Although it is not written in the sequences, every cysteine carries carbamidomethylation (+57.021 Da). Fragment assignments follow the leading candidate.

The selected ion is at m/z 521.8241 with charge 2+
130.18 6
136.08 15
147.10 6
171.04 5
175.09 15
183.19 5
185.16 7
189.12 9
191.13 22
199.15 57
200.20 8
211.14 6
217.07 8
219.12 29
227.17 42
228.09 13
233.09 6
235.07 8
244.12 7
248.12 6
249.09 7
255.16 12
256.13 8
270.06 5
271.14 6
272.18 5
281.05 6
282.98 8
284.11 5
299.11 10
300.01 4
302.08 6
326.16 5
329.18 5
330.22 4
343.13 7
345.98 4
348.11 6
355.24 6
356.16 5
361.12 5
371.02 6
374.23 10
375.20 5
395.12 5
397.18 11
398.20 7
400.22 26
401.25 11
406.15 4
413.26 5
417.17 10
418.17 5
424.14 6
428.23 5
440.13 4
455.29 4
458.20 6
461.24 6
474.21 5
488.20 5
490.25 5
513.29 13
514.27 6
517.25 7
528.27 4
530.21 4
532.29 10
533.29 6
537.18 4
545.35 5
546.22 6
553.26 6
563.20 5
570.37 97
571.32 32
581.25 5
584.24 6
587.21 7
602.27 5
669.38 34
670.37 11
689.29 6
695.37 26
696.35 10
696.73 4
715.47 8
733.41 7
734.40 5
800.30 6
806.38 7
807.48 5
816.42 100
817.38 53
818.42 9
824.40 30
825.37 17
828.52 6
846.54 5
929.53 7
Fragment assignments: y1 at 175.09, y2 at 272.18, y3 at 343.13, y4 at 400.22, y5 at 513.29, y6 at 570.37, y7 at 669.38, y8 at 816.42, y9 at 929.53, b2 at 227.17, b3 at 374.23, y2-NH3 at 255.16, y3-NH3 at 326.16, y6-NH3 at 553.26, b4-H2O at 455.29, a2 at 199.15, y5 iso1 at 514.27, y6 iso1 at 571.32, y7 iso1 at 670.37, y8 iso1 at 817.38
Plausible peptides:
  LIFVGLGAPR (confident)
Molecular formula: C50H83N13O11
Calculated mass: 1041.6335 Da
Explained intensity: 47%
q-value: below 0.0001
Observed mass: 1041.634 Da
Stretches of unproven order: none

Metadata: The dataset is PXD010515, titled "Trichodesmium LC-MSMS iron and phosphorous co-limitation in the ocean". Origin (species): Trichodesmium erythraeum IMS101. Protease for the digest: trypsin. Instrument: Orbitrap Fusion. Fragment m/z values are accurate only to about 0.5.